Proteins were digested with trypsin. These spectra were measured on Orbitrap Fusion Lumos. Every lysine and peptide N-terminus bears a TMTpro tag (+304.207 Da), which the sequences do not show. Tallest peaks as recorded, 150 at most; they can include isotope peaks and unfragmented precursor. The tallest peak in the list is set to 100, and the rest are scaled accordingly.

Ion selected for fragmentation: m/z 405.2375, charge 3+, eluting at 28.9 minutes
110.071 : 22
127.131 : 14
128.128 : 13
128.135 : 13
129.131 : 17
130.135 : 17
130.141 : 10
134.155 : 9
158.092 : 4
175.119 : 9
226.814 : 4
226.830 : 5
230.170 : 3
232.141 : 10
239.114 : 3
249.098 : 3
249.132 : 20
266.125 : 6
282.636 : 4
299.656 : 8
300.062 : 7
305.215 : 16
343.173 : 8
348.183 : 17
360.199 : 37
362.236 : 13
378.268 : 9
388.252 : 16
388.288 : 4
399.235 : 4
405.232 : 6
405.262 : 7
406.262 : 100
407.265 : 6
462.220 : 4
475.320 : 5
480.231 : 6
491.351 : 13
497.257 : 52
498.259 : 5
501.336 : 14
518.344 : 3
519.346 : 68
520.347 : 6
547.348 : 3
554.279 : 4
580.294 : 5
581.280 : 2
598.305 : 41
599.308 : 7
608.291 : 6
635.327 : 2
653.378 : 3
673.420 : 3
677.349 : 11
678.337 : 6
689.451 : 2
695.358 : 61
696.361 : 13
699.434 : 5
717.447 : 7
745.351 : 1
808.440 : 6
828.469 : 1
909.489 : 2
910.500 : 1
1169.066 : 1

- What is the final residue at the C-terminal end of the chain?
  Residue: arginine (R).

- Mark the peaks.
  175.12 = y1; 232.14 = y2; 360.20 = y3; 497.26 = y4; 249.13 = y4²⁺; 598.31 = y5; 299.66 = y5²⁺; 695.36 = y6; 348.18 = y6²⁺; 808.44 = y7; 519.35 = b2; 717.45 = b4; 158.09 = y1-NH3; 343.17 = y3-NH3; 480.23 = y4-NH3; 580.29 = y5-H2O; 581.28 = y5-NH3; 677.35 = y6-H2O; 678.34 = y6-NH3; 501.34 = b2-H2O; 699.43 = b4-H2O; 378.27 = a1; 491.35 = a2; 689.45 = a4; 399.24 = prec-H2O³⁺; 239.11 = int. TH; 266.13 = int. HQ; 110.07 = immonium H; 305.22 = tag ion; 127.13 = reporter; 128.13 = reporter; 128.14 = reporter; 129.13 = reporter; 130.14 = reporter; 130.14 = reporter; 134.16 = reporter; 498.26 = y4 isotope; 520.35 = b2 isotope; 599.31 = y5 isotope; 696.36 = y6 isotope

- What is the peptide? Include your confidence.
  TIPTHQGR 99%